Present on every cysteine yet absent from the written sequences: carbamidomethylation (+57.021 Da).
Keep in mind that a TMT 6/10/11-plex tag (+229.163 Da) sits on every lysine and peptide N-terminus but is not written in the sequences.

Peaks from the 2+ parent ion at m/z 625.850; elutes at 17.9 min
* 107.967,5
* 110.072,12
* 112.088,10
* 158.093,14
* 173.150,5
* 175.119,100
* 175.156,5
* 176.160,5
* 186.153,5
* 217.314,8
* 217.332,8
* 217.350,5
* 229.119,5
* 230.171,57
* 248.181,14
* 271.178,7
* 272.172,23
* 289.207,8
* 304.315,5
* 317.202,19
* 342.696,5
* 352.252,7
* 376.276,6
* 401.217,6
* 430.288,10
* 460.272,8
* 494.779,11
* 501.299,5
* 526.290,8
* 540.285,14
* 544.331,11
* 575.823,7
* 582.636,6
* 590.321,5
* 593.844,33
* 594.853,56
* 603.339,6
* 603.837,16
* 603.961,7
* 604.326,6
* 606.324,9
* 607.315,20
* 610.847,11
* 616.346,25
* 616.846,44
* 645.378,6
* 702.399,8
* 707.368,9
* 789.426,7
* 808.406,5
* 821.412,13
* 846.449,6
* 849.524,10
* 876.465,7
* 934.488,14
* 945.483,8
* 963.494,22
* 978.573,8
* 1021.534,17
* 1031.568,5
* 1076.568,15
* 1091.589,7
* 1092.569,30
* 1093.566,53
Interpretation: SLNTGSSSIR
Match probability: 0.99
Formula: C48[13C]4H92N15[15N]O19; Monoisotopic mass: 1249.6829 Da; Bond coverage: 9 of 9; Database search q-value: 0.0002; Precursor neutral mass: 1249.685 Da; Residues whose order the peaks leave open: none
Explained peaks:
| m/z | ion |
|---|---|
| 175.12 | y1+ |
| 606.32 | y6+ |
| 707.37 | y7+ |
| 821.41 | y8+ |
| 934.49 | y9+ |
| 317.20 | b1+ |
| 430.29 | b2+ |
| 544.33 | b3+ |
| 645.38 | b4+ |
| 702.40 | b5+ |
| 789.43 | b6+ |
| 876.47 | b7+ |
| 963.49 | b8+ |
| 1076.57 | b9+ |
| 158.09 | y1-NH3+ |
| 271.18 | y2-NH3+ |
| 945.48 | b8-H2O+ |
| 289.21 | a1+ |
| 616.85 | parent-H2O++ |
| 112.09 | immonium R-NH3 |
| 230.17 | whole tag |

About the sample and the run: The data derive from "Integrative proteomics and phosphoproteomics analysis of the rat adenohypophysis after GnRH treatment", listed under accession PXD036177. The specimen is from Rattus norvegicus. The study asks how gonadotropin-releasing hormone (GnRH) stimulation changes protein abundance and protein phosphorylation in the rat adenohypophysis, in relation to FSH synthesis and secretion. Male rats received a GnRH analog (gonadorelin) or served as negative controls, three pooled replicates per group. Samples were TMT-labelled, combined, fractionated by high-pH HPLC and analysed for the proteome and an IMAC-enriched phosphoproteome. Recorded for this sample: material: adenohypophysis; multiplexed conditions: negative control and GnRH (gonadorelin) treated. Proteins were digested with trypsin. Mass spectrometer Q Exactive HF, fragmentation HCD.